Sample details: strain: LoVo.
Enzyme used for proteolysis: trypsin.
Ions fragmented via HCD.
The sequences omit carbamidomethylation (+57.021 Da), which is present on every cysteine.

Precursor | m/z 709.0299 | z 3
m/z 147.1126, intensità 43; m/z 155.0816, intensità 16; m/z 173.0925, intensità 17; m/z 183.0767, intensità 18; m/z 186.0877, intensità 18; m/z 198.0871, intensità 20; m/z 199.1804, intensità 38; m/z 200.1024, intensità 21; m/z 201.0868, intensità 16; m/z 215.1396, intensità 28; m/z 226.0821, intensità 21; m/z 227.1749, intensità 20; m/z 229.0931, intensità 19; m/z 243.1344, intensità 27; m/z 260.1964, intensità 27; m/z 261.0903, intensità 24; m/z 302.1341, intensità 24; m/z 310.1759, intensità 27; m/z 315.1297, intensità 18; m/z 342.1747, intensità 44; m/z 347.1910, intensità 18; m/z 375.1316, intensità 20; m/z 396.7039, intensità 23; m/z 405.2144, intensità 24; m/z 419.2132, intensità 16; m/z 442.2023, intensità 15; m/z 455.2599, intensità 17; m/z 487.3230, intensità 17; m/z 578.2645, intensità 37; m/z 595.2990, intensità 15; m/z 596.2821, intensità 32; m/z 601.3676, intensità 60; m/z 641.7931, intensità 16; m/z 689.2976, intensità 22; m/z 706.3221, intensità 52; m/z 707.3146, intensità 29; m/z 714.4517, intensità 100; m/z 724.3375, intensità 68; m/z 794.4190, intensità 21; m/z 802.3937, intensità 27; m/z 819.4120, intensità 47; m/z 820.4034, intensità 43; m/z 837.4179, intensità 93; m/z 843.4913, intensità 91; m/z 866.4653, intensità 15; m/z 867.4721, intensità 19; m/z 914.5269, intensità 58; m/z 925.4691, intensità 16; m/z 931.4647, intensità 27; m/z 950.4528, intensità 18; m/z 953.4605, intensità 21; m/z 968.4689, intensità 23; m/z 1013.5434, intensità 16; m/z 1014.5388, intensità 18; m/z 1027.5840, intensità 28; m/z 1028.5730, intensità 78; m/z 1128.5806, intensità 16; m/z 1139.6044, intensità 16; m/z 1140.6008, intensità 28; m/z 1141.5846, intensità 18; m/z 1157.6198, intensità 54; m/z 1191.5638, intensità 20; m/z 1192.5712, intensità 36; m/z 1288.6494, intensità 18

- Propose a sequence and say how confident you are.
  {"(+43.01)-EASHKQIMENAEINNIIK": 0.98}

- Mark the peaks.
  - y1+, 147.1126
- internal-AE-CO, 173.0925
- internal-AE-H2O, 183.0767
- internal-NA, 186.0877
- internal-II-CO, 199.1804
- internal-AE, 201.0868
- internal-EI-CO, 215.1396
- b2-H2O+, 226.0821
- internal-II, 227.1749
- internal-NN, 229.0931
- internal-EI, 243.1344
- y2+, 260.1964
- internal-ME, 261.0903
- internal-ENA, 315.1297
- internal-INN, 342.1747
- internal-MEN, 375.1316
- b7++, 419.2132
- internal-INNI, 455.2599
- y4+, 487.3230
- b5-H2O+, 578.2645
- b5+, 596.2821
- y5+, 601.3676
- b11++, 641.7931
- b12++, 706.3221
- b6-NH3+, 707.3146
- y6+, 714.4517
- b6+, 724.3375
- b7-H2O+, 819.4120
- b7-NH3+, 820.4034
- b7+, 837.4179
- y7+, 843.4913
- y8+, 914.5269
- b8-H2O+, 950.4528
- b8+, 968.4689
- y9+, 1028.5730
- y10-H2O+, 1139.6044
- y10-NH3+, 1140.6008
- y10+, 1157.6198
- y11+, 1288.6494

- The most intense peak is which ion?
  m/z 714.4517 is assigned as y6+, that is, the last 6 residues (INNIIK), charge 1+.

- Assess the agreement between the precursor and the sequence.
  The calculated m/z equals 709.0284; accordingly, the error equals +2.1 ppm.

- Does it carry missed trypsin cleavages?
  Count: 1. Location: after K5.

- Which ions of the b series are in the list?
  b5, b6, b7, b8, b11 and b12.